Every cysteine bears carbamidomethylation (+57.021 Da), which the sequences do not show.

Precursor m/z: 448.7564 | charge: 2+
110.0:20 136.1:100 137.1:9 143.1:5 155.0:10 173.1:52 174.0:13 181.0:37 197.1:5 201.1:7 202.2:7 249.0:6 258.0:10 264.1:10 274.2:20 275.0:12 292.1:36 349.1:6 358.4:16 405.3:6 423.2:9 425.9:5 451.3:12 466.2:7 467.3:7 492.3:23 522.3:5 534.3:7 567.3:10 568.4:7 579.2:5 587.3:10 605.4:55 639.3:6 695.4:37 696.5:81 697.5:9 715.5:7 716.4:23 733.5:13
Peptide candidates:
- YQLSIHK(+8.01) (0.99)
Mods: a heavy SILAC label on K7 | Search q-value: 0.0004 | Protein: Sodium/potassium-transporting ATPase subunit alpha-1 (ATP1A1, P05023) | Protein positions: 488-494 | Precursor neutral mass: 895.498 Da
Annotated peaks: {"110.0": "imm H", "155.0": "y1", "264.1": "a2", "274.2": "b2-H2O or y2-H2O", "292.1": "b2 or y2", "358.4": "y6-H2O^2+", "492.3": "y4 or b4", "587.3": "b5-H2O", "605.4": "y5", "715.5": "y6-H2O", "716.4": "y6-NH3", "733.5": "y6"}

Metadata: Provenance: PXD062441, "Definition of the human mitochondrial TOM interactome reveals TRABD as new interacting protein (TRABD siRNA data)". Source organism: Homo sapiens. Sample conditions: strain: HEK293 Flp-In T-REx; material: whole cell lysate; medium: SILAC DMEM high glucose with 10% dialyzed FBS; time: 72 h after siRNA transfection; silac mix: TRABD siRNA versus non-targeting siRNA. Proteolysis was carried out with trypsin. The mass spectrometer used was Orbitrap Ascend, with HCD as the fragmentation method. Fragments were measured at unit resolution, so match them within 0.5 m/z.